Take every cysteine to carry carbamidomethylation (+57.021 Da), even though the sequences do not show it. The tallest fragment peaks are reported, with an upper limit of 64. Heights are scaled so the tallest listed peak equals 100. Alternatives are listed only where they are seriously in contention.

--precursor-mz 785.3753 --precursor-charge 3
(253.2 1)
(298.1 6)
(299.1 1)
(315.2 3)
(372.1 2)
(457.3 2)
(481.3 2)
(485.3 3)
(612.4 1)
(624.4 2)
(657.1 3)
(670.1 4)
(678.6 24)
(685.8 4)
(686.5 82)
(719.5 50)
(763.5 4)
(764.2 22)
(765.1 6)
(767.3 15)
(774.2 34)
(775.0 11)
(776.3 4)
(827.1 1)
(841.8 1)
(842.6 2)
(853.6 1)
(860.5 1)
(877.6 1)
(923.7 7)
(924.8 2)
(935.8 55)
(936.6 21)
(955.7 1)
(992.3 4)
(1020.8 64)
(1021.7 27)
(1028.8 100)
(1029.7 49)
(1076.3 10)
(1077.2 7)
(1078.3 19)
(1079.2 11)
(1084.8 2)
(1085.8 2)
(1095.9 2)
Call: WQGLPYSECSWEDGALISKK, 0.60
Measured neutral mass: 2353.104 Da
Assignments:
1020.8: y18^2
935.8: y16^2
298.1: b2-17
992.3: y17^2
315.2: b2
485.3: b4
372.1: b3
1084.8: y19^2

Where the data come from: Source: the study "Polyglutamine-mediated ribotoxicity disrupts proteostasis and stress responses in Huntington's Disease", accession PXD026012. The study covers Homo sapiens and Mus musculus. The study asks how polyglutamine-expanded huntingtin disrupts translation, leading to ribosome pausing, collisions and eIF5A depletion in Huntington's disease models. Proteomics was done on isolated polysomes, including RNase-digested polysomes, and on detergent-resistant aggregate fractions from HD mouse brain and cultured cells. The sample: method: CID, ion trap MS/MS peak list (MaxQuant). Digestion enzyme: trypsin. Fragment tolerance: 0.5 m/z.